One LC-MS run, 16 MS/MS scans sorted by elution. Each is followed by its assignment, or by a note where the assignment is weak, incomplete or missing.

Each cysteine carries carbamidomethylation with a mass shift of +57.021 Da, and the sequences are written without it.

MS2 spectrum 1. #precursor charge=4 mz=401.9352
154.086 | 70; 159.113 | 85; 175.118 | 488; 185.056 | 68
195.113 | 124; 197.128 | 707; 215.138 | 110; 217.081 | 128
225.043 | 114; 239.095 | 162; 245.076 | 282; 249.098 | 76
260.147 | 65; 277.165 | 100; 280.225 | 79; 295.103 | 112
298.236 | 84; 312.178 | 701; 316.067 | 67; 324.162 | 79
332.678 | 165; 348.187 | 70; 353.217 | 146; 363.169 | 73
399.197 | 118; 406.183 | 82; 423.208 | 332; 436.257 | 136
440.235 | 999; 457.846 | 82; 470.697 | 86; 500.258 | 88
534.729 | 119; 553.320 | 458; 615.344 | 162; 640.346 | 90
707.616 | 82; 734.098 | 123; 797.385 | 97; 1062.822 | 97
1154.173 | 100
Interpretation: EIKM(ox)ECDEIQHR selected as M+1
Probability: 99%
Modified residues: oxidation on M4 | Elemental formula: C64H106N20O24S2 | Intensity explained: 61% | Order not fixed by the main ion series: E1-E5, D7-E8
Assigned peaks: y1 = 175.118, a2 = 215.138, int(DE-CO) = 217.081, int(DE) = 245.076, y4^2 = 277.165, y2 = 312.178, b5^2 = 324.162, y5-H2O^2 = 332.678, b3-H2O = 353.217, y6^2 = 399.197, y3-NH3 = 423.208, y3 = 440.235, y7-NH3^2 = 470.697, b4-H2O = 500.258, y8-H2O^2 = 534.729, y4 = 553.320, y6 = 797.385

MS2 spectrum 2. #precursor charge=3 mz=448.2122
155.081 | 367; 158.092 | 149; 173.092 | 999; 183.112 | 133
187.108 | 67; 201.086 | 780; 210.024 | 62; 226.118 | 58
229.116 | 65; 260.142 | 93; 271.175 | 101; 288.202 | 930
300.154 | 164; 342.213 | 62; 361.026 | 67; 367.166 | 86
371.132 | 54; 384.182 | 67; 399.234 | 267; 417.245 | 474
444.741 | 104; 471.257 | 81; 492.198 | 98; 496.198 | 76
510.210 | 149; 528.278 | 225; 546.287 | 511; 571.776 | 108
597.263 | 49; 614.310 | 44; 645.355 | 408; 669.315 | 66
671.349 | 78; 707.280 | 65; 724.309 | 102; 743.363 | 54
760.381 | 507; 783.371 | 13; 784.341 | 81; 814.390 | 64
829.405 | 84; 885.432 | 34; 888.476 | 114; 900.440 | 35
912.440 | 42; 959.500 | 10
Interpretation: AEVMKDVEELR + an aluminium ion in place of three protons (+23.958 Da) (site open)
Probability: 90%
Assigned peaks: y1-NH3 = 158.092, a2 = 173.092, b2 = 201.086, int(EV) = 229.116, int(MK) = 260.142, y2-NH3 = 271.175, y2 = 288.202, b3 = 300.154, y3-H2O = 399.234, y3 = 417.245, int(KD(al)VE) = 496.198, y4-H2O = 528.278, y4 = 546.287, y9^2 = 571.776, y5 = 645.355, y6 = 784.341, y7 = 912.440

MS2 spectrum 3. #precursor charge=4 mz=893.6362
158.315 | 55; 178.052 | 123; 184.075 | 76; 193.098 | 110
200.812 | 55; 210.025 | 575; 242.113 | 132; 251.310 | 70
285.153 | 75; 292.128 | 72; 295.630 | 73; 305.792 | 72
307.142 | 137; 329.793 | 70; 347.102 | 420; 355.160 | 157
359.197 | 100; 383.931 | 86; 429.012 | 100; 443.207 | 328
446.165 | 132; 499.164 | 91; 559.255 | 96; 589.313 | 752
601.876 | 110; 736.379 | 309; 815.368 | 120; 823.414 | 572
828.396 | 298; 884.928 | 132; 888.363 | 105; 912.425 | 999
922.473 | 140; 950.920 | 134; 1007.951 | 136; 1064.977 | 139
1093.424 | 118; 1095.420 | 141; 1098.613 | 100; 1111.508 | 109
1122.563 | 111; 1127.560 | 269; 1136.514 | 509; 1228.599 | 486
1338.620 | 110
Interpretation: TTGVQCSCAEGYQLDEDGKTCSEAVSFPCGKK selected as M+2
Probability: 65%
Lower-ranked matches: TTGVQ(deam)CSCAEGYQLDEDGKTCSEAVSFPCGKK selected as M+1, 15%; TTGVQCSCAEGYQ(deam)LDEDGKTCSEAVSFPCGKK selected as M+1, 10%
Assigned peaks (top candidate): b3-H2O = 242.113, b4 = 359.197, int(PCGK) = 443.207, y5 = 589.313, y6 = 736.379, y7 = 823.414, y15^2 = 828.396, y8 = 922.473, y18^2 = 1007.951, y10 = 1122.563, y24^2 = 1338.620

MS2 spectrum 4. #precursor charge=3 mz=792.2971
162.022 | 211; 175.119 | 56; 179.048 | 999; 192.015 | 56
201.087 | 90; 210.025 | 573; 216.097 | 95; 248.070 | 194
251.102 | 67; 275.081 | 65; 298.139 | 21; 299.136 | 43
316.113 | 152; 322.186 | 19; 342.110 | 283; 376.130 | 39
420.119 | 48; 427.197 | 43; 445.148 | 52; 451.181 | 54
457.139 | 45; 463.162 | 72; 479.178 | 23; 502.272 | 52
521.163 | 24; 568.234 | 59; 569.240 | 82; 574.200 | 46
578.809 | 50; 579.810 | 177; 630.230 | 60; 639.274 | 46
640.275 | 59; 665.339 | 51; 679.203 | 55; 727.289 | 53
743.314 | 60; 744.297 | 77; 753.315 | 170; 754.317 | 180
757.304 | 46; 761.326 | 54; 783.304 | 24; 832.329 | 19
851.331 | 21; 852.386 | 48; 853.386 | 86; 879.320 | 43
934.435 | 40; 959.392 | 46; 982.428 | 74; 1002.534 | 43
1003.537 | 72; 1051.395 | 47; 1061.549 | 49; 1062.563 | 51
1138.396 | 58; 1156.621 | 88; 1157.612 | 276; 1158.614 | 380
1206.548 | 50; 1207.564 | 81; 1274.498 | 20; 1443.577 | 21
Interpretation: SCNTQGLSGATCSGDTVAEDYC plus a sodium ion in place of a proton (+21.982 Da), site not determined
Probability: 40%
Assigned peaks: y1 = 179.048, int(SGA) = 216.097, b2 = 248.070, y2 = 342.110, int(CNT) = 376.130, int(CSGD) = 420.119, b4-H2O = 445.148, y3 = 457.139, b4 = 463.162, b5-NH3 = 574.200, b6-H2O = 630.230, y5 = 679.203, b7-H2O = 743.314, b7-NH3 = 744.297, b7 = 761.326, y7 = 879.320, b10-NH3 = 959.392, y10 = 1138.396

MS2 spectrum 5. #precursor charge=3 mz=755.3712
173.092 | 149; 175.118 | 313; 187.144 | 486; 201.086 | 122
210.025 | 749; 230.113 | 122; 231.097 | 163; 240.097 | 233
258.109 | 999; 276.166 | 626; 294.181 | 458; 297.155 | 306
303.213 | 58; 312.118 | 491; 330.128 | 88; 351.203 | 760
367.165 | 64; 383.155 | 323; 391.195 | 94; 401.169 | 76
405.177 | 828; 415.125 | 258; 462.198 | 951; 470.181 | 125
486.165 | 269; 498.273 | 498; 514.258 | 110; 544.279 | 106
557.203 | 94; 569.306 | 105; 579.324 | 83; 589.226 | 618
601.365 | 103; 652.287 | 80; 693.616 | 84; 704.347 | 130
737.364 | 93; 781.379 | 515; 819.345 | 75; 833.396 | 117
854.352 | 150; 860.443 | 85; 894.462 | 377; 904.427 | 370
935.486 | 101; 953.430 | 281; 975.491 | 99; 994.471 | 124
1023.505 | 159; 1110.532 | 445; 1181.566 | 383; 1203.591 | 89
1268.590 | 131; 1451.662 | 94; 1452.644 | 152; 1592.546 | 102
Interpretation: TQQGVPAQPSSFEAEAELDTR selected as M+3
Probability: 90%
Modified residues: none | Elemental formula: C95H149N27O37 | Intensity explained: 13% | Order not fixed by the main ion series: T1-Q2, Q3-V5, P6-Q8, P9-E13, A16-L18
Assigned peaks: y1 = 175.118, b2 = 230.113, y2 = 276.166, y3 = 391.195, b5 = 514.258, y6 = 704.347, y7 = 833.396, y8 = 904.427, y13 = 1451.662

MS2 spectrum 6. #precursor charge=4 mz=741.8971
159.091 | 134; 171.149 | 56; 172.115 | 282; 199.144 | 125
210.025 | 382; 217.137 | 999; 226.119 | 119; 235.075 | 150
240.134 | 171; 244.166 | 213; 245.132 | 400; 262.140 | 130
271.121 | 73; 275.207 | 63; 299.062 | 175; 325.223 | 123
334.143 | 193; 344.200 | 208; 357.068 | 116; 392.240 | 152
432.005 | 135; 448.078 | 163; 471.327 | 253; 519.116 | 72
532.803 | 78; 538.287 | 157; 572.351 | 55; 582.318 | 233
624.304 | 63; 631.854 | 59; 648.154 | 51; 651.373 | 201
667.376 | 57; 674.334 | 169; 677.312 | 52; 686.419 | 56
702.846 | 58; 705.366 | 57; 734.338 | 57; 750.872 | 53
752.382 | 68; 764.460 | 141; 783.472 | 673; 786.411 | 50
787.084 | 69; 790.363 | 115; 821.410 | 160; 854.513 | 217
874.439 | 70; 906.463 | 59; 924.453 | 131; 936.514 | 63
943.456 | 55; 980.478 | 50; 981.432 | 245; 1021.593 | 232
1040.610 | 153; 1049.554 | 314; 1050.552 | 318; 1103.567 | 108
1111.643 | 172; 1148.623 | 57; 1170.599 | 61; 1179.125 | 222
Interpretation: MLVVYPQTKAYFSHWASVAPGSAPVKK selected as M+2
Probability: 90%
Modified residues: none | Elemental formula: C140H212N34O35S | Intensity explained: 40% | Order not fixed by the main ion series: M1-L2, V4-Y5, P6-W15, S17-V18, G21-A23, P24-V25
Assigned peaks: immonium W = 159.091, a2 = 217.137, int(APG) = 226.119, b2 = 245.132, y2 = 275.207, int(PVK) = 325.223, b3 = 344.200, y8^2 = 392.240, y4 = 471.327, y7 = 686.419, y8 = 783.472, y22^3 = 786.411, y9 = 854.513, y11 = 1040.610, y12 = 1111.643, y22-NH3^2 = 1170.599, y22^2 = 1179.125

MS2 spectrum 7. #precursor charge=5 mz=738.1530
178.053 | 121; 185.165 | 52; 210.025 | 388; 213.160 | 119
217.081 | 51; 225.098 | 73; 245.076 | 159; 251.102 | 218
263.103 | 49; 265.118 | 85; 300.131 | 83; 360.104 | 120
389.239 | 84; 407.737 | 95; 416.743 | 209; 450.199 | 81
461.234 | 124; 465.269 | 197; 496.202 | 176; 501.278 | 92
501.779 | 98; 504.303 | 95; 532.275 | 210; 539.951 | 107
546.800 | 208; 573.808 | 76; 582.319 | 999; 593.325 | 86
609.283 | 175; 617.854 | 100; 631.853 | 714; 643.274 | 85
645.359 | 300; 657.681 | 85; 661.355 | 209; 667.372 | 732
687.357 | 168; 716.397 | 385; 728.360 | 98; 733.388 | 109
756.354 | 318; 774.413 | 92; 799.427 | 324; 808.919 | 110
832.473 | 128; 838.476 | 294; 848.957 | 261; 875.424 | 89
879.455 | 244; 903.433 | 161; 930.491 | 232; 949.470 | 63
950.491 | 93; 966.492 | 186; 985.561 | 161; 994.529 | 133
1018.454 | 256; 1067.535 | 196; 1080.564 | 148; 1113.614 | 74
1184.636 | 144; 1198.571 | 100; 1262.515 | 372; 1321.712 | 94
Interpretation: IPEGPDFFDEDYTGNQYVYLHAQFPSHKLEK selected as M+2
Probability: 80%
Lower-ranked matches: IPEGPDFFDEDYTGN(deam)QYVYLHAQFPSHKLEK selected as M+1, 15%
Assigned peaks (top candidate): int(GNQ) = 300.131, int(DED) = 360.104, y3 = 389.239, int(PEGPD) = 496.202, b6 = 609.283, int(PEGPDF) = 643.274, y11^2 = 661.355, a7 = 728.360, b7 = 756.354, y13^2 = 799.427, y7 = 838.476, y14^2 = 848.957, a8 = 875.424, b8 = 903.433, y15^2 = 930.491, y8 = 985.561, y16^2 = 994.529, b9 = 1018.454, y9 = 1113.614, y10 = 1184.636, b11 = 1262.515, y11 = 1321.712

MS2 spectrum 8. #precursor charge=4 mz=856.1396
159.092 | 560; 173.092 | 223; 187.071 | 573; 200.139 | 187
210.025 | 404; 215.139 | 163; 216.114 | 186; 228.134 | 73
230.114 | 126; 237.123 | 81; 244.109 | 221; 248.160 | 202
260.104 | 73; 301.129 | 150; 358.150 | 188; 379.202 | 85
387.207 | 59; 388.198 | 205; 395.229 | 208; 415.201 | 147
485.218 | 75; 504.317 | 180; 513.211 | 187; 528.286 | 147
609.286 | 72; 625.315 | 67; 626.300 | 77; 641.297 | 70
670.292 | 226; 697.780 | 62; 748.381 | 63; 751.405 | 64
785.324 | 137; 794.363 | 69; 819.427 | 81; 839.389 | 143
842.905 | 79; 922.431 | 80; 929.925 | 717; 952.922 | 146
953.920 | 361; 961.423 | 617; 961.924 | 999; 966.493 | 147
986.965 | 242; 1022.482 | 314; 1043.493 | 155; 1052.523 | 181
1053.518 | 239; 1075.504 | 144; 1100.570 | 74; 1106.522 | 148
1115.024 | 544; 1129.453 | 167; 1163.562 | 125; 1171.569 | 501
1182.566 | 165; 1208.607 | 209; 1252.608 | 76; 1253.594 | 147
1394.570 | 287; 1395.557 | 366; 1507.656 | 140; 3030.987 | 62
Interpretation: DAGESGYDNGIIWATWHSRWYSMKETTMK selected as M+1
Probability: 30%
Lower-ranked matches: DAGESGYDN(deam)GIIWATWHSRWYSMKETTMK, 30%
Assigned peaks (top candidate): immonium W = 159.092, b2 = 187.071, y3 = 379.202, y5 = 609.286, y13^2 = 842.905, y17-NH3^2 = 1106.522, y17^2 = 1115.024, y18^2 = 1171.569

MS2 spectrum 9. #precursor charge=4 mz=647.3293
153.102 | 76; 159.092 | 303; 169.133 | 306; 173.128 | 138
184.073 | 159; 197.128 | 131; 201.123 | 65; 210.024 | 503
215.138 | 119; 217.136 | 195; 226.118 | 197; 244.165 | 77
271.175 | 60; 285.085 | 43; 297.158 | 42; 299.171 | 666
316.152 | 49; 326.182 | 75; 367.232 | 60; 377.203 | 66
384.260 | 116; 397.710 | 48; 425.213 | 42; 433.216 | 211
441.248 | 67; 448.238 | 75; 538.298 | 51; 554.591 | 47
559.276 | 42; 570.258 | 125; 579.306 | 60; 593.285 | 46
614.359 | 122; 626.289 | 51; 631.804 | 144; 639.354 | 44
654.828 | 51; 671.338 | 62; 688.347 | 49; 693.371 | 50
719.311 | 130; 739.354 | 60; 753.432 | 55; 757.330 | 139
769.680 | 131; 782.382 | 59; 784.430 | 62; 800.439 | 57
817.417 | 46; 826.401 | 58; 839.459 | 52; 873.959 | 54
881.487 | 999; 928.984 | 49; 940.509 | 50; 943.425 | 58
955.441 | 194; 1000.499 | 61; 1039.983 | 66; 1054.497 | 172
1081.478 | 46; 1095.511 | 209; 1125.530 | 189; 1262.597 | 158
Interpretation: GATDNKGPVLAWLHAVESYQATEK selected as M+1
Probability: 90%
Modified residues: none | Elemental formula: C115H177N31O37 | Intensity explained: 22% | Order not fixed by the main ion series: G1-W12, Y19-Q20, T22-K24
Assigned peaks: immonium W = 159.092, int(VES) = 316.152, int(GPVL) = 367.232, y3 = 377.203, y4 = 448.238, y5-NH3 = 559.276, b6-NH3 = 570.258, b7-H2O = 626.289, y11^2 = 631.804, y12^2 = 688.347, y6 = 739.354, y7 = 826.401, y8 = 955.441, y9 = 1054.497, y10 = 1125.530, y11 = 1262.597

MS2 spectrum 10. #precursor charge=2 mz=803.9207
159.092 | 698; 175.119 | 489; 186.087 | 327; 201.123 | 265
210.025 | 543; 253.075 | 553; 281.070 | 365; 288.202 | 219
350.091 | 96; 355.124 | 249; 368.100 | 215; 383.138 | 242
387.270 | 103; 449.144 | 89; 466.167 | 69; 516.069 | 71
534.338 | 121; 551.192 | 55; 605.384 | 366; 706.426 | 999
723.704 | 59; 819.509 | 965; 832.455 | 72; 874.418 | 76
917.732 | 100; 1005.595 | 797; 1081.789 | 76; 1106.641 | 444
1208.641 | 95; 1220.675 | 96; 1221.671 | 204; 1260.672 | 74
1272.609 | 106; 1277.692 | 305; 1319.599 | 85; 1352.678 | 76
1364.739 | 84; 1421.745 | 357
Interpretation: GQGSGNTWLTAFVLR
Probability: 99%
Modified residues: none | Elemental formula: C72H111N21O21 | Precursor error: +0.3 ppm | Intensity explained: 63% | Order not fixed by the main ion series: G1-Q2
Assigned peaks: immonium W = 159.092, y1 = 175.119, b2 = 186.087, y2 = 288.202, y3 = 387.270, y4 = 534.338, y5 = 605.384, y6 = 706.426, y7 = 819.509, y8 = 1005.595, y9 = 1106.641, y10 = 1220.675, y11-NH3 = 1260.672, y11 = 1277.692, y12 = 1364.739, y13 = 1421.745

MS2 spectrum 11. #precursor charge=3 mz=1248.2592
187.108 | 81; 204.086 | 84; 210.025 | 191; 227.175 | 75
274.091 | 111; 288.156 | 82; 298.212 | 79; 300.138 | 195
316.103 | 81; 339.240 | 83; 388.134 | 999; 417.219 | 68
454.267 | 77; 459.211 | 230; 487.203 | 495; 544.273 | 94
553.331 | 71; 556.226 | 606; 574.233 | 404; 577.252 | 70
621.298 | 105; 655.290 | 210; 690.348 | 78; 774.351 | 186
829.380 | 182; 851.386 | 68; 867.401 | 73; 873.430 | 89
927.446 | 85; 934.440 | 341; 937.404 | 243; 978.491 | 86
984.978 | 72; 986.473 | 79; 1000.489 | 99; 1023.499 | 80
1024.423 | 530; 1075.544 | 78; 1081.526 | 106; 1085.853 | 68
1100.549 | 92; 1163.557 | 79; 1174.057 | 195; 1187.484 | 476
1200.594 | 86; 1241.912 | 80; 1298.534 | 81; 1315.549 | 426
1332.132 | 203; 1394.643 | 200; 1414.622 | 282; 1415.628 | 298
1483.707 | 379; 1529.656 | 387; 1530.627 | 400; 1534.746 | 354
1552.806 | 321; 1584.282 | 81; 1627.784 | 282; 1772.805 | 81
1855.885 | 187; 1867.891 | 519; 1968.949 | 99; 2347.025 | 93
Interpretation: ITLTDVN(deam)DNPPKFPQSVYSM(ox)SVSEDKVSGEEVGR selected as M+1
Probability: 20%
Lower-ranked matches: ITLTDVNDNPPKFPQSVYSM(ox)SVSEDKVSGEEVGR selected as M+2, 15%; ITLTDVNDNPPKFPQ(deam)SVYSM(ox)SVSEDKVSGEEVGR selected as M+1, 15%
Assigned peaks (top candidate): b8 = 873.430, y10 = 1075.544, b11-H2O = 1163.557, prec-H2O^3 = 1241.912, y27-H2O^2 = 1483.707

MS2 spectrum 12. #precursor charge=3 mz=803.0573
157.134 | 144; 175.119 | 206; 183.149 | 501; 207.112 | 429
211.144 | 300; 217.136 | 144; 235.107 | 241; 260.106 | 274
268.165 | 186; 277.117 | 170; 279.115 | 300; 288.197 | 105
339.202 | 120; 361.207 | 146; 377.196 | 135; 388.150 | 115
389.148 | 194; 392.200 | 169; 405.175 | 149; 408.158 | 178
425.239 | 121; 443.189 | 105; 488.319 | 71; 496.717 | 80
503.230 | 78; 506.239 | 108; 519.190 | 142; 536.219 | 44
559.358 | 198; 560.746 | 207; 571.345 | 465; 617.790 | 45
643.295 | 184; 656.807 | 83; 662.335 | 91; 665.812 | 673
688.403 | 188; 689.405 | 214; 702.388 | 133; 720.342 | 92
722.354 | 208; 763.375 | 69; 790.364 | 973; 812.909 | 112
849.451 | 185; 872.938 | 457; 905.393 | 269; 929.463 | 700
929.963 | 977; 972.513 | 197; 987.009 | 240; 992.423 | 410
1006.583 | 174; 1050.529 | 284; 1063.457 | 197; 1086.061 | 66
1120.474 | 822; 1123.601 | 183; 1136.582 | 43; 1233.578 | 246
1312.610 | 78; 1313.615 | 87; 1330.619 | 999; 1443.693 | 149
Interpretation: LAMQEFMILPIGASN(deam)FHEAMR
Probability: 99%
Modified residues: deamidation on N15 | Elemental formula: C107H167N27O30S3 | Precursor error: -1.4 ppm | Intensity explained: 57% | Order not fixed by the main ion series: L1-F6, M7-I8, A19-M20
Assigned peaks: a2 = 157.134, y1 = 175.119, int(LP-CO) = 183.149, int(LP) = 211.144, int(MQ) = 260.106, int(PIG) = 268.165, int(EF) = 277.117, int(FM) = 279.115, int(PIGA) = 339.202, y3 = 377.196, int(MQE) = 389.148, int(FMI) = 392.200, int(QEF) = 405.175, int(EFM) = 408.158, y8^2 = 496.717, y4 = 506.239, int(MQEF) = 536.219, y10^2 = 560.746, y5 = 643.295, y12-H2O^2 = 656.807, y12^2 = 665.812, b6 = 720.342, y13^2 = 722.354, y6 = 790.364, y7 = 905.393, y8 = 992.423, y9 = 1063.457, y10 = 1120.474, y11 = 1233.578, y12-H2O = 1312.610, y12-H2O+i = 1313.615, y12 = 1330.619, y13 = 1443.693

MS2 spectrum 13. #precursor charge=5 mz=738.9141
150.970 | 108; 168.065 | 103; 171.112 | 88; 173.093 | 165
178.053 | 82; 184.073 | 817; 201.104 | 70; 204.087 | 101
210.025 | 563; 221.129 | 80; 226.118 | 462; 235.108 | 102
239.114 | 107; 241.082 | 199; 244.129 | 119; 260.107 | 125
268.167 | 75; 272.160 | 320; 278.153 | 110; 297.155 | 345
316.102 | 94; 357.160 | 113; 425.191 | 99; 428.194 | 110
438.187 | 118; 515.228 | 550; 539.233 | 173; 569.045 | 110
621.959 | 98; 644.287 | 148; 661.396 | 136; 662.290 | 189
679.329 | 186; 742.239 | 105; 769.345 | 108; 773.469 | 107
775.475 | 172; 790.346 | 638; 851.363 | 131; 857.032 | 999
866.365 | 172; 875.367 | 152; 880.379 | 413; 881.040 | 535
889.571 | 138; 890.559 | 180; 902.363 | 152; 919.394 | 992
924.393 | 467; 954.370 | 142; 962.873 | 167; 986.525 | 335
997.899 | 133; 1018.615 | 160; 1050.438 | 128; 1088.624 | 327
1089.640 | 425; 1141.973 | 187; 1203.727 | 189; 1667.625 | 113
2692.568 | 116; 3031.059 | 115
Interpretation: MPQASFQEMGGM(ox)VDKIVATVAPCCSGDMVTCMK, carrying a potassium ion in place of a proton (+37.956 Da) at an undetermined site
Probability: 35%
Assigned peaks: a2 = 201.104, int(VAP) = 268.167, int(VAT) = 272.160, y2 = 278.153, int(PQA) = 297.155, b3 = 357.160, b4 = 428.194, y3 = 438.187, b5 = 515.228, y4 = 539.233, b6-H2O = 644.287, b6 = 662.290, y12^2 = 742.239, y6 = 769.345, b7 = 790.346, y24^3 = 881.040, b8-NH3 = 902.363, b8 = 919.394, y17-NH3^2 = 954.370, y17^2 = 962.873, b9 = 1050.438

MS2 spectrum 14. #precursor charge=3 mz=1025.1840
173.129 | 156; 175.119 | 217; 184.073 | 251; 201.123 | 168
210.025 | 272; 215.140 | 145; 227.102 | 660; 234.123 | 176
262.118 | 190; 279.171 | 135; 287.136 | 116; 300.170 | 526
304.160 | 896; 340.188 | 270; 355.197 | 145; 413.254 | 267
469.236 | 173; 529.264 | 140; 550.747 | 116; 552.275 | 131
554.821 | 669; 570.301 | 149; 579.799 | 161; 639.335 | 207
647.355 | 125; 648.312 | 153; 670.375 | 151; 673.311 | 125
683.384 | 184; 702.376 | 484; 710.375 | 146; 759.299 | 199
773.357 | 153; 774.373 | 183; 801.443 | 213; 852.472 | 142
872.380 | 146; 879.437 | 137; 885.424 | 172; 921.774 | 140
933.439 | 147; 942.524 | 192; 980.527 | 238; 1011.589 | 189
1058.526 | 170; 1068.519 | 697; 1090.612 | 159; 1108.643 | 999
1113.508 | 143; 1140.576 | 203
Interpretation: TLTGNTIVFGFGGTYECFPPLVLIGN(deam)ER
Probability: 90%
Modified residues: deamidation on N26 | Elemental formula: C141H213N33O42S | Precursor error: +1.1 ppm | Intensity explained: 39% | Order not fixed by the main ion series: T1-L2, T3-F18, P20-L21, L23-N26
Assigned peaks: y1 = 175.119, b2 = 215.140, int(GFG) = 262.118, y2-NH3 = 287.136, y2 = 304.160, b4-H2O = 355.197, b5-H2O = 469.236, y10^2 = 554.821, b7-H2O = 683.384, y6 = 702.376, y7 = 801.443, y9 = 1011.589, y10-H2O = 1090.612, y10 = 1108.643

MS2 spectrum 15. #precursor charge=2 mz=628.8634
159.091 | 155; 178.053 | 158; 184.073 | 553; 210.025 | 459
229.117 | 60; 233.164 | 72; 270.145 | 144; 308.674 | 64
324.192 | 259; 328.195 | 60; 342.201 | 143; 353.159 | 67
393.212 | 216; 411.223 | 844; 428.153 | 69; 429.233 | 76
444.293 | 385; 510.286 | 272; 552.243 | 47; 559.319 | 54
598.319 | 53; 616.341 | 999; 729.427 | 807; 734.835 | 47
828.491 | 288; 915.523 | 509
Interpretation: (fo)-ISLSVLGDVLGR
Probability: 85%
Modified residues: formylation on the N-terminus | Elemental formula: C55H97N15O18 | Precursor error: -1.1 ppm | Intensity explained: 70% | Order not fixed by the main ion series: I1-S2, V9-R12
Assigned peaks: b2 = 229.117, y6^2 = 308.674, b3-H2O = 324.192, y3-NH3 = 328.195, b3 = 342.201, b4-H2O = 411.223, b4 = 429.233, y4 = 444.293, b5-H2O = 510.286, y5 = 559.319, y6 = 616.341, y7 = 729.427, y8 = 828.491, y9 = 915.523

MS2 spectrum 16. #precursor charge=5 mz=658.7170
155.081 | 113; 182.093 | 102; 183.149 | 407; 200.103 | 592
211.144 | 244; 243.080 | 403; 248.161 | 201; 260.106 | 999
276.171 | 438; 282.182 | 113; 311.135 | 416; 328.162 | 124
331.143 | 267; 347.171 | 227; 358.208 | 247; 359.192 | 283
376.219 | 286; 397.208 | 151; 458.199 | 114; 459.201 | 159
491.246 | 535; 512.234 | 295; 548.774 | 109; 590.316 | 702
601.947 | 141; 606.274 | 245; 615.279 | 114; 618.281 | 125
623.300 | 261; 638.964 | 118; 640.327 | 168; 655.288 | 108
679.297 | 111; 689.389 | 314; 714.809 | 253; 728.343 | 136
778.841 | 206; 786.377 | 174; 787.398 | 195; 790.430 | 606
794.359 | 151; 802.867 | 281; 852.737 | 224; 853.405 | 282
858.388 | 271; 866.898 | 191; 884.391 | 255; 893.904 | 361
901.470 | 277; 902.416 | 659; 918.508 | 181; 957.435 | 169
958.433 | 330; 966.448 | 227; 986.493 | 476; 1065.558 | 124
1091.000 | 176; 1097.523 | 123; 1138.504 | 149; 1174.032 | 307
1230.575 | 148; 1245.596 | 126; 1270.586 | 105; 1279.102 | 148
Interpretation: MQAQFKPLADDLQAQMEQLFQTVVDQTK with a calcium ion in place of two protons (+37.947 Da); the site is not settled
Probability: 90%
Assigned peaks: int(PL-CO) = 183.149, int(QA) = 200.103, int(PL) = 211.144, b2-NH3 = 243.080, y2 = 248.161, b2 = 260.106, int(FK) = 276.171, int(PLA) = 282.182, int(QAQ) = 328.162, b3 = 331.143, int(AQF) = 347.171, y3-H2O = 358.208, y3-NH3 = 359.192, y3 = 376.219, int(PLAD) = 397.208, b4 = 459.201, y4 = 491.246, int(PLADD) = 512.234, y5 = 590.316, b5 = 606.274, b11^2 = 623.300, y6 = 689.389, y12-H2O^2 = 728.343, y7 = 790.430, y13-NH3^2 = 794.359, y13^2 = 802.867, y14-NH3^2 = 858.388, y14^2 = 866.898, y15-NH3^2 = 893.904, y8-NH3 = 901.470, y15^2 = 902.416, y16-H2O^2 = 957.435, y16^2 = 966.448, y9 = 1065.558, b11 = 1245.596

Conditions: Biological source: Salmo salar. Plasma diluted to 40 µg protein, in-solution trypsin digestion, ZipTip C18 cleanup; nanoLC on 50 cm Acclaim PepMap C18 coupled to Q Exactive, DDA top-10 HCD, label-free MS1 quantification with MaxQuant. Recorded for this sample: material: blood plasma. Protein cleavage by trypsin. The data come from Q Exactive.